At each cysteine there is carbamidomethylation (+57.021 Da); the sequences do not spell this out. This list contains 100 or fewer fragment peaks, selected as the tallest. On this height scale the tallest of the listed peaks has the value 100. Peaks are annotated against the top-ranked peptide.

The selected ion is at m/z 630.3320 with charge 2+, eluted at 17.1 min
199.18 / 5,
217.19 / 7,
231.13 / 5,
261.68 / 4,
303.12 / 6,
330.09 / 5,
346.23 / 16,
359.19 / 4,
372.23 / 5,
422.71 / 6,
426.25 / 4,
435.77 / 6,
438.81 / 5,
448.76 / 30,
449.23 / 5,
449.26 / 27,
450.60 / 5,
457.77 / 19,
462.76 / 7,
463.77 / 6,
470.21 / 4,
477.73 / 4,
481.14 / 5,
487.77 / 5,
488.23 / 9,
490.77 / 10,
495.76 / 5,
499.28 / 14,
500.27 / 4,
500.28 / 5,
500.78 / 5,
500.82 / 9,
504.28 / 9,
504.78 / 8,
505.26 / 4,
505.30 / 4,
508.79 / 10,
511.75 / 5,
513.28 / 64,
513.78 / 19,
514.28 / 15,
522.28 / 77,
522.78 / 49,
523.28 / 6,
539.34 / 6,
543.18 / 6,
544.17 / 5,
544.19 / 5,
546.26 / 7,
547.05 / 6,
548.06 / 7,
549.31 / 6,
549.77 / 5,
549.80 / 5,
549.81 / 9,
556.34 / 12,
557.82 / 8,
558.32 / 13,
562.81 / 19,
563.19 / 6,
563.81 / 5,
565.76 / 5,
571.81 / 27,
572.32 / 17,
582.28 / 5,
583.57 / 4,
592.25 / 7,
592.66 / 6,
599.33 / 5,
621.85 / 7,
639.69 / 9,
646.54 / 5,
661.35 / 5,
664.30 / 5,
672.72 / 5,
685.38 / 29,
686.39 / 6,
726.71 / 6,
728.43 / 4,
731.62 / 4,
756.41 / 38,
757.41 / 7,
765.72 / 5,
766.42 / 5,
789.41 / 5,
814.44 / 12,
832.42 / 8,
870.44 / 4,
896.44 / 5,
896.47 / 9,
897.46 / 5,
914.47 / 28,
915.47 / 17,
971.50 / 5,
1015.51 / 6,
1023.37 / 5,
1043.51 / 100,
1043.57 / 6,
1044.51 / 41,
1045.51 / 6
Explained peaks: 217.19 (y2 +VV), 346.23 (y3 +E), 504.28 (y5 +GT), 832.42 (y8 +QEA), 556.34 (b5), 685.38 (b6 +E), 756.41 (b7 +A), 914.47 (b9 +GT), 457.77 (b9++), 1043.51 (b10 +E), 522.28 (b10++), 571.81 (b11++ +V), 199.18 (y2-H2O), 814.44 (y8-H2O), 539.34 (b5-NH3), 896.47 (b9-H2O), 728.43 (a7), 757.41 (b7 isotope), 915.47 (b9 isotope)
Best candidate: TGRIQEAGTEVV [99%]
Mods: none; Calculated mass: 1258.6517 Da; Backbone bonds with an ion: 7 of 11; From protein: Malate dehydrogenase, mitochondrial (MDH2, P40926); Position in protein: 227-238; Neutral mass: 1258.649 Da; Residues whose order the peaks leave open: T1-I4, G8-T9

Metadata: The sample was sourced from Homo sapiens. Retina homogenised, reduced/alkylated, in-solution digestion with trypsin, chymotrypsin or LysC+AspN; Evosep One C18 (30 samples/day), timsTOF Pro 2, positive mode dda-PASEF. Recorded for this sample: material: neural retina; clinical group: healthy (no visual impairment). Proteolytic enzyme: chymotrypsin. Source instrument: timsTOF Pro 2. Low-resolution MS/MS; allow 0.5 m/z on fragment masses.